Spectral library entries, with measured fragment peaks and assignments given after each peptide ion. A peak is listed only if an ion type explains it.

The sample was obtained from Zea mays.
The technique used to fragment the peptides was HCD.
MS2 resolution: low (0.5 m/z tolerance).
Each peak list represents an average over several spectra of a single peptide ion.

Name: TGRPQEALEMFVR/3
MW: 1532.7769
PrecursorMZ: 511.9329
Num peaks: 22
157.12 12 y1-H2O
175.14 44 y1
274.21 15 y2
315.22 20 b3
335.34 18 b6²⁺
370.78 26 b7²⁺
404.40 14 y3-NH3
421.34 38 y3
540.36 22 b5
552.37 79 y4
553.36 16 y4+i
601.51 18 y10-H2O²⁺
663.45 19 y5-H2O
669.43 52 b6
681.42 100 y5
682.39 22 y5+i
740.49 71 b7
741.48 16 b7+i
794.54 45 y6
853.57 22 b8
865.64 15 y7
982.61 13 b9
Reliability: firm

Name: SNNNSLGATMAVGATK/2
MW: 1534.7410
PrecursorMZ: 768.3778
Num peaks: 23
147.16 11 y1
185.07 11 b2-NH3
202.15 25 b2
248.24 14 y2
298.18 13 b3-H2O
299.22 17 b3-NH3
316.18 14 b3
376.27 46 y4
430.30 12 b4
475.35 28 y5
500.32 10 b5-NH3
546.40 19 y6
677.39 14 y7
759.77 10 prec-H2O²⁺
778.55 28 y8
849.55 17 y9
888.57 14 y10-H2O
906.59 100 y10
907.63 34 y10+i
1019.65 40 y11
1020.69 14 y11+i
1106.63 22 y12
1107.59 14 y12+i
Reliability: firm

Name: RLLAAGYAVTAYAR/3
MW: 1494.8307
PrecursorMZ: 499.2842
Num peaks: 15
175.15 25 y1
246.31 14 y2
270.20 25 b2
409.29 26 y3
454.35 12 b4
480.40 40 y4
481.38 15 y4+i
525.50 12 b5
581.43 100 y5
680.48 41 y6
745.53 64 b7
746.49 13 b7+i
751.51 19 y7
816.58 61 b8
817.59 17 b8+i
Reliability: firm

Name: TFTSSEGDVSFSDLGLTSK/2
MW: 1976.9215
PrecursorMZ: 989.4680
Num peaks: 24
129.07 28 y1-H2O
221.12 100 a2
234.14 20 y2
249.14 54 b2
335.18 39 y3
350.22 20 b3
419.25 19 b4-H2O
488.28 23 y5-NH3
505.35 49 y5
618.41 50 y6
619.46 19 y6+i
733.45 24 y7
820.51 43 y8
821.49 23 y8+i
967.59 41 y9
1054.55 99 y10
1055.55 60 y10+i
1153.66 34 y11
1154.61 19 y11+i
1325.72 59 y13
1326.69 40 y13+i
1541.81 26 y15
1628.89 19 y16
1629.84 18 y16+i
Reliability: firm